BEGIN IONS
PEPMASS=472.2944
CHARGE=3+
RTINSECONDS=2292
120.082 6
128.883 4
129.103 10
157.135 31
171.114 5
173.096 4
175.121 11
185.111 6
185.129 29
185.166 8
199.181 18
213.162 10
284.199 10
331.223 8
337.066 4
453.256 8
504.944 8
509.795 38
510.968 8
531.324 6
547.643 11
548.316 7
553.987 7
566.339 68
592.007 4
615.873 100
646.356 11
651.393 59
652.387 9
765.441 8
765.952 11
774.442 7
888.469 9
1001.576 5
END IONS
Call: LAVLLNAFLERR - secure, 99%
Elemental formula: C65H111N19O16; Calculated monoisotopic mass: 1413.8456 Da; Protein: Glutamate--tRNA ligase (gltX, A0A4P6HHH1); Location: 318-329; Order not shown by the fragments: N6-E10
Assigned peaks: imm(F) (120.08); a2 (157.14); internal-AV (171.11); y1 (175.12); b2 (185.13); internal-VL-CO (185.17); internal-VL (213.16); b3 (284.20); y2 (331.22); y7++ (453.26); y8++ (509.80); y9++ (566.34); y10++ (615.87); y11++ (651.39); y7-NH3 (888.47)

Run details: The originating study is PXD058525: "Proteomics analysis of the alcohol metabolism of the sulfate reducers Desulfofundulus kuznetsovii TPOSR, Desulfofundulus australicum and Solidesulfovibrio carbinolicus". Conditions of this sample: material: cells; genotype: wild type; treatment: electron donor: methanol; dose: 20 mM; medium: sulfate basal medium with cobalt and vitamin B12; time: mid-exponential phase. enzyme=trypsin. MS instrument: Orbitrap Exploris 480 | fragmentation: HCD.